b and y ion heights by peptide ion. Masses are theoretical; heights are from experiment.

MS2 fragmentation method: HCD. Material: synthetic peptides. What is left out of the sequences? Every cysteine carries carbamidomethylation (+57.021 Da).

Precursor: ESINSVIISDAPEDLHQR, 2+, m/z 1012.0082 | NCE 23
175.119 / 907 "y(1)"; 444.209 / 1067 "b(4)"; 553.320 / 1550 "y(4)"; 630.309 / 1427 "b(6)"; 743.393 / 2996 "b(7)"; 847.429 / 1733 "y(15)^2"
856.477 / 1691 "b(8)"; 894.443 / 8350 "y(7)"; 965.480 / 9551 "y(8)"; 1058.536 / 1703 "b(10)"; 1080.507 / 4531 "y(9)"; 1129.573 / 1854 "b(11)"
1167.539 / 10000 "y(10)"; 1280.623 / 8267 "y(11)"; 1393.707 / 6616 "y(12)"

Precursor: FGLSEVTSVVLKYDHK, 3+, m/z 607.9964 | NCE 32
147.113 / 3730 "y(1)"; 205.097 / 7900 "b(2)"; 284.172 / 6396 "y(2)"; 318.181 / 1538 "b(3)"; 399.199 / 1781 "y(3)"; 544.809 / 874 "y(9)^2"
562.262 / 1855 "y(4)"; 595.332 / 3467 "y(10)^2"; 644.867 / 3113 "y(11)^2"; 690.357 / 3093 "y(5)"; 709.388 / 3198 "y(12)^2"; 712.395 / 1364 "b(13)^2"
752.904 / 10000 "y(13)^2"; 803.441 / 2939 "y(6)"; 809.446 / 2678 "y(14)^2"; 837.957 / 3801 "y(15)^2"; 902.509 / 3882 "y(7)"; 1088.610 / 2317 "y(9)"
1189.658 / 3381 "y(10)"

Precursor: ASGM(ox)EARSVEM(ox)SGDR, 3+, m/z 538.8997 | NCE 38
159.076 / 5312 "b(2)"; 175.119 / 10000 "y(1)"; 216.098 / 973 "b(3)"; 290.146 / 492 "y(2)"; 347.167 / 2423 "y(3)"; 434.199 / 7275 "y(4)"
453.211 / 294 "b(9)^2"; 517.732 / 383 "b(10)^2"; 526.743 / 1556 "y(9)^2"; 562.262 / 6553 "y(10)^2"; 581.235 / 2434 "y(5)"; 626.783 / 7808 "y(11)^2"
700.301 / 1807 "y(12)^2"; 710.277 / 2106 "y(6)"; 728.811 / 3621 "y(13)^2"; 772.327 / 2014 "y(14)^2"; 806.346 / 892 "b(8)"; 809.346 / 604 "y(7)"
896.378 / 905 "y(8)"; 1034.457 / 329 "b(10)"

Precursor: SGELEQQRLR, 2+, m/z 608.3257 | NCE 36
145.061 / 3357 "b(2)"; 175.119 / 5967 "y(1)"; 274.103 / 10000 "b(3)"; 288.203 / 2272 "y(2)"; 350.714 / 3953 "y(5)^2"; 387.187 / 1401 "b(4)"
415.236 / 659 "y(6)^2"; 444.304 / 367 "y(3)"; 471.778 / 6348 "y(7)^2"; 516.230 / 741 "b(5)"; 536.299 / 767 "y(8)^2"; 564.810 / 1103 "y(9)^2"
572.363 / 366 "y(4)"; 644.289 / 407 "b(6)"; 700.421 / 1043 "y(5)"; 829.464 / 917 "y(6)"; 928.448 / 2793 "b(8)"; 942.548 / 476 "y(7)"
1041.532 / 1149 "b(9)"

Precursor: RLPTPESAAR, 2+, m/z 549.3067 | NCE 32
175.119 / 7358 "y(1)"; 246.156 / 311 "y(2)"; 270.192 / 2659 "b(2)"; 315.664 / 703 "y(6)^2"; 317.193 / 225 "y(3)"; 347.698 / 296 "b(6)^2"
366.188 / 251 "y(7)^2"; 391.214 / 623 "b(7)^2"; 404.225 / 4834 "y(4)"; 414.714 / 1015 "y(8)^2"; 426.732 / 235 "b(8)^2"; 462.251 / 340 "b(9)^2"
468.293 / 2174 "b(4)"; 471.256 / 590 "y(9)^2"; 533.268 / 134 "y(5)"; 630.321 / 3125 "y(6)"; 694.388 / 4153 "b(6)"; 731.368 / 514 "y(7)"
781.420 / 1301 "b(7)"; 828.421 / 10000 "y(8)"; 852.457 / 2435 "b(8)"; 923.495 / 3394 "b(9)"; 941.505 / 5161 "y(9)"

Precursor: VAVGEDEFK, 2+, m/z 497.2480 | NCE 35
147.113 / 2347 "y(1)"; 171.113 / 9712 "b(2)"; 270.181 / 446 "b(3)"; 294.181 / 3672 "y(2)"; 412.195 / 572 "y(7)^2"; 423.224 / 1168 "y(3)"
538.251 / 1796 "y(4)"; 667.293 / 898 "y(5)"; 724.315 / 10000 "y(6)"; 823.383 / 8286 "y(7)"; 894.420 / 4067 "y(8)"